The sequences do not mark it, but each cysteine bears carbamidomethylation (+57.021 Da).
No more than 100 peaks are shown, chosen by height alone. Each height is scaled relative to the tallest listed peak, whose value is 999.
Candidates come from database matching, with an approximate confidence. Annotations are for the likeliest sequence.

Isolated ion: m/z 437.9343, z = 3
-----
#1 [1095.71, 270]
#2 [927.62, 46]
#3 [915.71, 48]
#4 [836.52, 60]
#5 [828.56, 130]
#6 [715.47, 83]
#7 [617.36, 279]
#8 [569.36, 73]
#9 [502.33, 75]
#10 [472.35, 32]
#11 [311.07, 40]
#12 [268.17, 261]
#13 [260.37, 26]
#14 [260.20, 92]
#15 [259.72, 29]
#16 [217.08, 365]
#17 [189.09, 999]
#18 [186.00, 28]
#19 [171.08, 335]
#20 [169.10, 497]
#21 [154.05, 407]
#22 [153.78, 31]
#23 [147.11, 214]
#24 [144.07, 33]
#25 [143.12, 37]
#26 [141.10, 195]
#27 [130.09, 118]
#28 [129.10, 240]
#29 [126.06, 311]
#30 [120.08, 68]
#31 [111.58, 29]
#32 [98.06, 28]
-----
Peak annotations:
129.10 y1-H2O
130.09 y1-NH3
141.10 internal-PA-CO
147.11 y1
169.10 internal-PA
189.09 a2
217.08 b2
260.20 y2
268.17 internal-PAV
472.35 y4
569.36 y5-H2O
715.47 y6
828.56 y7
927.62 y8
1095.71 y10
Putative peptide: SEPAVIKDVILK
Reliability: firm, 99%
Other possibilities: none close
PTMs: none; Chemical formula: C60H106N14O18; Theoretical neutral mass: 1310.7810 Da; Error: +0.1 ppm; Share of listed intensity explained: 66%; Protein: Uridylate kinase (pyrH, A0A060HNM3); Protein positions: 209-220; Measured neutral mass: 1310.781 Da; Order taken from the database: S1-E2, P3-A4, K7-D8, V9-I10

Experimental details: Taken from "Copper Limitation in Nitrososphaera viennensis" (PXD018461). The sample material stems from Nitrososphaera viennensis EN76. Experimental condition: strain: EN76; material: cells; treatment: copper limitation (TETA chelator); time: 13 days; extract: TRIzol protein extract. Proteolysis: trypsin. MS used: Q Exactive Plus. The software merged each recognised isotope cluster into one peak at charge 1.